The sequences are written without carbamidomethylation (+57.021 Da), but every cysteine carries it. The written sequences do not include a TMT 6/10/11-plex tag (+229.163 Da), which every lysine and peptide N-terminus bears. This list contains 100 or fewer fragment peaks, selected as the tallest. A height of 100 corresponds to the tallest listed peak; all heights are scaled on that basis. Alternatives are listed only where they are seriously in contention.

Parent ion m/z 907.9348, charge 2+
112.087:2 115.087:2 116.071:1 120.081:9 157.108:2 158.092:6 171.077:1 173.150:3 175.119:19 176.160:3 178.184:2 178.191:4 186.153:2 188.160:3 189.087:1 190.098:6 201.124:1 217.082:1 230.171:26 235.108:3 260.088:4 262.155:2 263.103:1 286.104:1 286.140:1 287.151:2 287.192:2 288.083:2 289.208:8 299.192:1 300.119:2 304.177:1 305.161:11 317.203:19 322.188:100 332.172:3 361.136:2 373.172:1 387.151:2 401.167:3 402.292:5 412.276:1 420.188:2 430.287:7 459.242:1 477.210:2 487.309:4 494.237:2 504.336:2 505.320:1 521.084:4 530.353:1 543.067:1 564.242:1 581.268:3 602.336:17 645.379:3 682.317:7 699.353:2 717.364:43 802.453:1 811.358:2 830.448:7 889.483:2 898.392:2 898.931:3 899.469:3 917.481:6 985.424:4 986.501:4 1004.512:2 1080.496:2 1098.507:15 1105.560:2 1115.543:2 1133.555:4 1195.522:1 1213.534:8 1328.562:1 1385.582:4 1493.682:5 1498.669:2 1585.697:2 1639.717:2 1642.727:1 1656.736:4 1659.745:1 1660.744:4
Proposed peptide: SLGDDISSETSGDFR (secure)
Chemical formula: C72[13C]4H120N19[15N]O31 | Intensity explained: 85% | Bonds covered: 13 of 14 | Source protein: Annexin A3 (ANXA3, P12429) | Location: 139-153 | Neutral mass: 1813.855 Da | Order not fixed by the main ion series: G12-D13
Identified fragments:
ion	m/z
y2	322.188
b5	717.364
tag ion	230.171
y1	175.119
b1	317.203
b4	602.336
y10	1098.507
y2-NH3	305.161
Imm-F	120.081
y11	1213.534
a1	289.208
b6	830.448
b2	430.287
y6	682.317
b7	917.481
y1-NH3	158.092
a2	402.292
b13	1493.682
int(SGD)	260.088
y9	985.424
b8-H2O	986.501
b3	487.309
b9	1133.555
y13	1385.582
int(LGDD)	401.167
b7-H2O	899.469
y5	581.268
p-H2O++	898.931
int(DF-CO)	235.108
y14	1498.669
a9	1105.560
y8	898.392
b8	1004.512
y4-NH3	477.210
y3-NH3	420.188
int(TSGD)	361.136
y10-H2O	1080.496
y7	811.358
Imm-R-NH3	112.087
y4	494.237
int(GDD)	288.083
b9-H2O	1115.543
b5-H2O	699.353
y1-H2O	157.108
a7	889.483
a6	802.453
y2-H2O	304.177
b2-H2O	412.276
int(IS)	201.124
y5-NH3	564.242
y12	1328.562
int(TS-H2O)	171.077
int(TS)	189.087
int(SE)	217.082
int(DF)	263.103
y11-H2O	1195.522
int(LGD)	286.140

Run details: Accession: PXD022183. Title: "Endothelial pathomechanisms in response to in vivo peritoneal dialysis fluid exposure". The sample derives from Homo sapiens. The study examines how exposure to conventional glucose-based peritoneal dialysis fluid changes the proteome of peritoneal vascular endothelium. Omental arterioles were micro-dissected from biopsies of children on peritoneal dialysis and of age-matched controls with normal renal function, then compared by TMT multiplexed proteomics; a parallel in vitro endothelial cell model tested dialysis fluid with and without alanyl-glutamine. Digestion enzyme: trypsin. Peptides were fragmented with HCD and the spectra were recorded on Q Exactive.